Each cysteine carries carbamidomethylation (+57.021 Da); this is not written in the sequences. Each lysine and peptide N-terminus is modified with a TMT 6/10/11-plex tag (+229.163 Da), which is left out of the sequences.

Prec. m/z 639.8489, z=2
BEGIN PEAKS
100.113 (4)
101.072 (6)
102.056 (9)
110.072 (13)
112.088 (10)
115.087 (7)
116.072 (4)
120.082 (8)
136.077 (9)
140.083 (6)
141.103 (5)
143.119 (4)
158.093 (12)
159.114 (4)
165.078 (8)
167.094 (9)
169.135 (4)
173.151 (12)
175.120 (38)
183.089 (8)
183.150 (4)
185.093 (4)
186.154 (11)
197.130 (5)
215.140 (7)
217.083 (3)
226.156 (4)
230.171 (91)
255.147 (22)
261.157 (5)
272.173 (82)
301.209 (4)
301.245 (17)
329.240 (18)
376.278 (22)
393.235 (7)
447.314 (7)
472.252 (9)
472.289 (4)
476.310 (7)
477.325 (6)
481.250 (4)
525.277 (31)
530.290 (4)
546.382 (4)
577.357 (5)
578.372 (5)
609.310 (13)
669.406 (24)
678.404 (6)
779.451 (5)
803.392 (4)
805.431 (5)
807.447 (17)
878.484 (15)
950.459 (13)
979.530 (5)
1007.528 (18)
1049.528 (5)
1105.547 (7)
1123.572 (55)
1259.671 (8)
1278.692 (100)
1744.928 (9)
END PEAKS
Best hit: VFTTEAEPR - 0.99
Chemical formula: C54[13C]4H92N13[15N]O18 | Error: +1.1 ppm | Backbone bonds with an ion: 8 of 8 | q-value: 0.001 | Organism: Cupriavidus necator | Order taken from the database: none
Explained peaks: 102.056 -> imm E | 112.088 -> imm R-NH3 | 120.082 -> imm F | 158.093 -> y1-NH3 | 175.120 -> y1 | 230.171 -> intact tag | 255.147 -> y2-NH3 | 272.173 -> y2 | 301.245 -> a1 | 329.240 -> b1 | 472.252 -> y4 | 476.310 -> b2 | 577.357 -> b3 | 678.404 -> b4 | 779.451 -> a5 | 803.392 -> y7 | 807.447 -> b5 | 878.484 -> b6 | 950.459 -> y8 | 979.530 -> a7 | 1007.528 -> b7 | 1278.692 -> precursor

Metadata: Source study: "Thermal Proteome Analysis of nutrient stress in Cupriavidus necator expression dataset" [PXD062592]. Species: Cupriavidus necator H16. Experimental condition: strain: H16; material: cells. The enzyme used for digestion was trypsin. The mass spectrometer was Q Exactive. Multiply charged fragments may be listed at their singly charged m/z, since the data were charge-deconvoluted.